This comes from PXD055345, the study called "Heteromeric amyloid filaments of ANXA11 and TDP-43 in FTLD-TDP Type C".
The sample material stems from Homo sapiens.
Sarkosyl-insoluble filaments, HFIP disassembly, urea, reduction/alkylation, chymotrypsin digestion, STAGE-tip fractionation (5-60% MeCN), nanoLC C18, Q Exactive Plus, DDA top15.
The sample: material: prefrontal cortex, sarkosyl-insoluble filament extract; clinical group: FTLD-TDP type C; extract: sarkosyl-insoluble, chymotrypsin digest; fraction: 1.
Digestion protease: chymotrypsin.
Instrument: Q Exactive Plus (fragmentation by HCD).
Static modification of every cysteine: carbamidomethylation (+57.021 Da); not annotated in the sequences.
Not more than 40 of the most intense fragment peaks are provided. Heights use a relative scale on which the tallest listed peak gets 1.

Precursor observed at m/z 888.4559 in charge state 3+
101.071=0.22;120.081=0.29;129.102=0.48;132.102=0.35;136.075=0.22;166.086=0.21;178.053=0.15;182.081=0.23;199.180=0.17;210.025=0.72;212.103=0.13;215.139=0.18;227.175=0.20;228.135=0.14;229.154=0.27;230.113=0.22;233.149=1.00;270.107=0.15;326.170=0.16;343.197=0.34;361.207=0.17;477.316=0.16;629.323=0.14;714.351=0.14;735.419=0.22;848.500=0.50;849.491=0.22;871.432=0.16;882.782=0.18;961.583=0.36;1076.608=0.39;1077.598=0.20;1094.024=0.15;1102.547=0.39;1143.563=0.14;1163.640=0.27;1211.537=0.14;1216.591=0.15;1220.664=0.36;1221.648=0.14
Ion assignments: 132.102 y1 +L, 233.149 y2 +T, 361.207 y3 +Q, 1094.024 y22 2+, 227.175 b2 +LI, 477.316 b4 +LH, 735.419 b7 +SGN, 848.500 b8 +I, 961.583 b9 +L, 1076.608 b10 +D, 1163.640 b11 +S, 1220.664 b12 +G, 1102.547 b22 2+, 215.139 y2-H2O, 343.197 y3-H2O, 1143.563 b23-NH3 2+, 199.180 a2, 882.782 p-NH3 3+, 212.103 int. GPG, 228.135 int. NI, 230.113 int. QT, 270.107 int. PGD, 101.071 Q immonium
Shortlist:
- LILHSGNILDSGPGDANSKQADVQTL, 0.90
Mods: none | Elemental formula: C113H187N33O41 | Calculated mass: 2662.3562 Da | Mass error: -3.9 ppm | Explained intensity: 61% | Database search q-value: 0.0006 | Species: Homo sapiens | Neutral mass: 2662.346 Da